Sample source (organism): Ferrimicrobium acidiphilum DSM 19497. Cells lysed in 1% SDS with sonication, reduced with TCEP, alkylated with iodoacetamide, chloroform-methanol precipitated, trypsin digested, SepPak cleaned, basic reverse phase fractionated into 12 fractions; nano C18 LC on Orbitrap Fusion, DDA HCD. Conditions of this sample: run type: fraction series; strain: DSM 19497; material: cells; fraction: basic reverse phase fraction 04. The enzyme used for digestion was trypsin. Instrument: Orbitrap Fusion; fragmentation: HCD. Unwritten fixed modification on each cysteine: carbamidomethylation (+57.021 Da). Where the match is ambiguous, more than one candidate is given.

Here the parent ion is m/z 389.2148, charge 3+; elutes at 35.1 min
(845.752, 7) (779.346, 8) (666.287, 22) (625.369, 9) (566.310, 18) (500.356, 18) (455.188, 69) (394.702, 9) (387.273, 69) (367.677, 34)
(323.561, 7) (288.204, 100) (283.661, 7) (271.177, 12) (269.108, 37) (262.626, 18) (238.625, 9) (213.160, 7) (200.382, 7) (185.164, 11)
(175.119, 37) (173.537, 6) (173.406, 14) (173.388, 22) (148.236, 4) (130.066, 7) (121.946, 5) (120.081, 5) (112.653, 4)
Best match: MHWPNIVLR
Estimated probability: 99%
Mods: none
Elemental formula: C54H84N16O11S
Explained intensity: 66%
Cleavages seen: 6 of 8
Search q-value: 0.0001
Source protein: T4-like virus tail tube protein gp19 (FEAC_09160, A0A0D8FWA7)
Measured neutral mass: 1164.623 Da
Order not fixed by the main ion series: M1-H2, P4-N5
Fragment annotation:
288.204 → y2
387.273 → y3
455.188 → b3
269.108 → b2
175.119 → y1
666.287 → b5
500.356 → y4
271.177 → y2-17
185.164 → int(IV-28)
213.160 → int(IV)